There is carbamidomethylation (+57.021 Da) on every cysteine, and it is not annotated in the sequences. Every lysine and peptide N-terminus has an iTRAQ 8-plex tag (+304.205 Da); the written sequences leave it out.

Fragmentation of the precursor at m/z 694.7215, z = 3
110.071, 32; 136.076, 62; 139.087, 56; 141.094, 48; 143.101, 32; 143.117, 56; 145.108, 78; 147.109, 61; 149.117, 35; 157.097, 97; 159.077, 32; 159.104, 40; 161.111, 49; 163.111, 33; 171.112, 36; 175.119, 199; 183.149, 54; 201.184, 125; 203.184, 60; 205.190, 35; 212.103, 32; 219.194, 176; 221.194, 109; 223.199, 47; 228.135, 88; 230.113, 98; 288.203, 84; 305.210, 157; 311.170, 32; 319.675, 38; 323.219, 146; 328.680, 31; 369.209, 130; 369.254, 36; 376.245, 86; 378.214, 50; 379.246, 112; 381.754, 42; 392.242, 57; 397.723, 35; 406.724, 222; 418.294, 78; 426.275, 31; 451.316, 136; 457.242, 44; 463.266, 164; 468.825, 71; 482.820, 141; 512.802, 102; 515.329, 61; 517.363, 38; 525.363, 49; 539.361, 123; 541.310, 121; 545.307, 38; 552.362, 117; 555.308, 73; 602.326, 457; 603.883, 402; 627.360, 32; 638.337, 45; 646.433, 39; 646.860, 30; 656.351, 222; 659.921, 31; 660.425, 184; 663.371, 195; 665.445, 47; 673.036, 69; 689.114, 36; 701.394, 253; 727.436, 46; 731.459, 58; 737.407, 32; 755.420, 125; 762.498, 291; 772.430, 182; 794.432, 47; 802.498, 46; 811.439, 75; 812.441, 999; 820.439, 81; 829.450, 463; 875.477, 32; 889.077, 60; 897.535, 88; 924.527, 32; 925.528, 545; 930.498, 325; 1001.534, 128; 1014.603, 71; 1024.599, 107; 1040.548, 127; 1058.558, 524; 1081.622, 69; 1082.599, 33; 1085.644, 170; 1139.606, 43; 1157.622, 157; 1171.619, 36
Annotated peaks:
175.119	y1
288.203	y2
545.307	y4
602.326	y5
701.394	y6
772.430	y7
829.450	y8
930.498	y9
1001.534	y10
1058.558	y11
1157.622	y12
392.242	b1
555.308	b2
656.351	b3
755.420	b4
812.441	b5
925.528	b6
1024.599	b7
1081.622	b8
811.439	y8-H2O
457.242	y9-NH3++
1040.548	y11-H2O
1139.606	y12-H2O
638.337	b3-H2O
737.407	b4-H2O
794.432	b5-H2O
897.535	a6
143.117	int. GI-CO
157.097	int. VG
159.077	int. TG
171.112	int. GI
212.103	int. GAT-H2O
228.135	int. VGA
230.113	int. GAT
136.076	imm. Y
305.210	intact tag
Call: SYTVGIVGATGAVGQEIR
Estimated probability: 99%
Modified residues: only the fixed ones
Molecular formula: C84[13C]7H152N25[15N]O29
Theoretical neutral mass: 2081.1424 Da
Precursor error: +0.1 ppm
Matched intensity: 54%
Cleavages seen: 16 of 17
Protein match: Semialdehyde dehydrogenase NAD-binding domain-containing protein (PTTT1_LOCUS46157, A0A8J9TLB1)
Position in protein: 2-19
Measured neutral mass: 2081.143 Da
Order not shown by the fragments: Q15-E16

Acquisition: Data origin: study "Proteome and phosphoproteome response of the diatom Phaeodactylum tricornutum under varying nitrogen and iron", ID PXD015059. Origin (species): Phaeodactylum tricornutum. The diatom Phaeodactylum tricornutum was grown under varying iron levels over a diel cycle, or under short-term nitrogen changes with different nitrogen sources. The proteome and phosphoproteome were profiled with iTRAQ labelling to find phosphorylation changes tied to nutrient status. The peptides result from digestion with trypsin. Acquisition was done on LTQ Orbitrap Velos.